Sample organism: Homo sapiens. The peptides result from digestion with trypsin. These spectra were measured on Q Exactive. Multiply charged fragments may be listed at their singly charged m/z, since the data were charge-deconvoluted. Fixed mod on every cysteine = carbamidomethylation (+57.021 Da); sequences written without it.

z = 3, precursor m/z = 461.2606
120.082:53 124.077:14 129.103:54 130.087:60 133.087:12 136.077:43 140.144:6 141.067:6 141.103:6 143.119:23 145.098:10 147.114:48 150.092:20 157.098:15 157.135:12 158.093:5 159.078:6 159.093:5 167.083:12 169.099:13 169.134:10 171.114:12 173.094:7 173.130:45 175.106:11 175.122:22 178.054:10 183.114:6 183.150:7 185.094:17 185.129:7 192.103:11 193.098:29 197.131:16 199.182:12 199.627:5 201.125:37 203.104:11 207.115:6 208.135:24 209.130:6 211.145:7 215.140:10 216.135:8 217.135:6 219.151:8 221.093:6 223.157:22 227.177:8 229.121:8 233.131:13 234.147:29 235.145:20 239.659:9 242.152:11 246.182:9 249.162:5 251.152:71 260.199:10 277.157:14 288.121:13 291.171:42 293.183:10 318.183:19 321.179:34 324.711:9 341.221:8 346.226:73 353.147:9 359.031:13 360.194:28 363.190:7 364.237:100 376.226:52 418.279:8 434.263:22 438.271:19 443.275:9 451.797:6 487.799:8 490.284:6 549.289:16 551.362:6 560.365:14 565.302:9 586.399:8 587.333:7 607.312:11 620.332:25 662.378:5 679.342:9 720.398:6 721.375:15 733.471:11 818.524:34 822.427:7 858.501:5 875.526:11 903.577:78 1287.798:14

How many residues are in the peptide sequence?
The peptide has 13 residues.

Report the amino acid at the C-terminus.
K, lysine.

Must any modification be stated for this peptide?
No reportable modification.

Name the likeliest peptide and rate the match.
HLLPVTTADLSSK (0.99)

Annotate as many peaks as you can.
  147.11 y1
  234.15 y2
  321.18 y3
  434.26 y4
  549.29 y5
  620.33 y6
  721.38 y7
  822.43 y8
  251.15 b2
  364.24 b3
  560.37 b5
  129.10 y1-H2O
  130.09 y1-NH3
  216.14 y2-H2O
  346.23 b3-H2O
  443.28 b4-H2O
  223.16 a2
  288.12 int TAD

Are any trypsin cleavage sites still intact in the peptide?
None were missed.

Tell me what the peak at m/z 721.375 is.
m/z 721.375 = y7; the last 7 residues (TADLSSK), charge 1+.

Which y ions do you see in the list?
y1, y2, y3, y4, y5, y6, y7 and y8.